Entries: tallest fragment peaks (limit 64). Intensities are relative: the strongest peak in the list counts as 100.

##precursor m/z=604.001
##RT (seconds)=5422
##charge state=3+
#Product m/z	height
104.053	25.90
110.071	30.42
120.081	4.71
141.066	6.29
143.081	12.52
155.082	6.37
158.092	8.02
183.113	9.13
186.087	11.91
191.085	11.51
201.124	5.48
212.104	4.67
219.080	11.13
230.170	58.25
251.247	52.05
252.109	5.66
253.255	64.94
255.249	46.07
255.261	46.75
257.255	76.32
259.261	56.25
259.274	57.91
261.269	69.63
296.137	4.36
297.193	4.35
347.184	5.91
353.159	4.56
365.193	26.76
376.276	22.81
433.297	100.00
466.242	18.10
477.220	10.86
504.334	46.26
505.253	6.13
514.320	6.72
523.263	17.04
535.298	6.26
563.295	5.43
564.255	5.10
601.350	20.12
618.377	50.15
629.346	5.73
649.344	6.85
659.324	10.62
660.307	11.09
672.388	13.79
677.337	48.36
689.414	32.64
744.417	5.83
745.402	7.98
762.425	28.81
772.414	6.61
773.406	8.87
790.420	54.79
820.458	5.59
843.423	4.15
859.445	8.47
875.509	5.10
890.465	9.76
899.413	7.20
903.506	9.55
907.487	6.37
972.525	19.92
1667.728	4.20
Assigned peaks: y1 (376.28) | y2 (433.30) | y3 (504.33) | y4 (618.38) | y5 (689.41) | y6 (820.46) | y7 (907.49) | b3 (365.19) | b4 (466.24) | b5 (523.26) | b7 (677.34) | b8 (790.42) | b9 (903.51) | y4-NH3 (601.35) | y5-NH3 (672.39) | y7-NH3 (890.47) | b3-H2O (347.18) | b5-H2O (505.25) | b7-H2O (659.32) | b7-NH3 (660.31) | b8-H2O (772.41) | b10-H2O (972.53) | a7 (649.34) | a8 (762.43) | a9 (875.51) | int. GP (155.08) | int. AN-CO (158.09) | int. LS-H2O (183.11) | int. AN (186.09) | int. SM-CO (191.09) | int. LS (201.12) | int. GPG (212.10) | int. SM (219.08) | int. NH (252.11) | int. HTG (296.14) | int. NHT (353.16) | immonium M (104.05) | immonium H (110.07) | tag ion (230.17)
Sequences that fit: {"LNHTGPGILSMANAGK[TMT6plex]": "99%"}
Monoisotopic mass: 1808.9770 Da
Backbone bonds with an ion: 12 of 15
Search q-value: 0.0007
Measured neutral mass: 1808.981 Da

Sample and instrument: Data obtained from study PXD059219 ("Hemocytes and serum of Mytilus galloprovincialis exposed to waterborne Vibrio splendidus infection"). Sample origin: Mytilus galloprovincialis. Hemolymph pools centrifuged into hemocytes and serum; urea/thiourea/CHAPS lysis, acetone precipitation, TCEP/IAA, trypsin digestion; TMT-10plex labelling (5 control, 5 infected), high-pH reversed-phase fractionation into 8 fractions; nanoLC-MS/MS on LTQ-Orbitrap Elite. Sample conditions: run type: fraction series; material: hemocytes; tmt mix: 5 control and 5 Vibrio splendidus infected pools; fraction: high pH fraction 5. The digestion used trypsin. Mass spectrometer: LTQ Orbitrap Elite.